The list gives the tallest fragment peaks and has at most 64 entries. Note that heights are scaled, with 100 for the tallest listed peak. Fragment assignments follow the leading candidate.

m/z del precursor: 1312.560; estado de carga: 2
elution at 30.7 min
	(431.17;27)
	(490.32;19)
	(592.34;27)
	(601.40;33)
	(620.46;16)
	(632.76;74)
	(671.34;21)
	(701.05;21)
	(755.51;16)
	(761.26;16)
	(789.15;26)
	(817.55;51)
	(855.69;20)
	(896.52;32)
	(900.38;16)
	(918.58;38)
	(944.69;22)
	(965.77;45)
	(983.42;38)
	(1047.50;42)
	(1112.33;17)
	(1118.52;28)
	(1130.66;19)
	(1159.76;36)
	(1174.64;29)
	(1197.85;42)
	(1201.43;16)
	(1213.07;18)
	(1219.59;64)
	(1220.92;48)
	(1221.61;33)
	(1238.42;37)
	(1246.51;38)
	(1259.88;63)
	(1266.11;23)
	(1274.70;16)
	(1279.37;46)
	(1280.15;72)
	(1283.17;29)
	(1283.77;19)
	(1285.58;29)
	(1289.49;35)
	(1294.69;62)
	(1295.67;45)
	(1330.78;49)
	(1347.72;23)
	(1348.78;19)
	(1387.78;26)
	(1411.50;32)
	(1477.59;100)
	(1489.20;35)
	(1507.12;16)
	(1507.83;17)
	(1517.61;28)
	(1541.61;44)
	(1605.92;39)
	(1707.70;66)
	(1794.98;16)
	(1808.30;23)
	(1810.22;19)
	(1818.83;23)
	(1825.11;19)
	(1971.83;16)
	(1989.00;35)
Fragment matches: 490.32 [y4], 1047.50 [y9], 1118.52 [y10 +A], 1219.59 [y11 +T], 1347.72 [y12 +Q], 1605.92 [y14 +EE], 431.17 [b4], 817.55 [b7 +EEQ], 1174.64 [y21-H2O^2], 671.34 [b6-H2O], 900.38 [b8-H2O], 1130.66 [b10-H2O], 1387.78 [b12-H2O], 1818.83 [b16-NH3], 918.58 [y8 or b8], 1348.78 [y12 13C]
ID: EEATEEQTTEEQTAEEAVEDVEK 0.90
Mods: none; Explained intensity: 23%; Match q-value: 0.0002; Protein: Protein GrpE (grpE, A0AAC9QU23); Protein positions: 17-39; Protein's organism: Eubacterium limosum; Precursor neutral mass: 2623.105 Da; Stretches of unproven order: E1-T4, E5-Q7, E15-E19, D20-K23

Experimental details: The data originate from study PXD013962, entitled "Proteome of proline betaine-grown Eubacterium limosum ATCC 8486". Species: Eubacterium limosum. Sample conditions: strain: ATCC 8486; material: cells; medium: defined medium with 50 mM proline betaine; treatment: growth substrate proline betaine. For digestion, trypsin was used. Instrument of acquisition: Orbitrap Fusion. Fragment masses are of low resolution, good to about 0.5 m/z.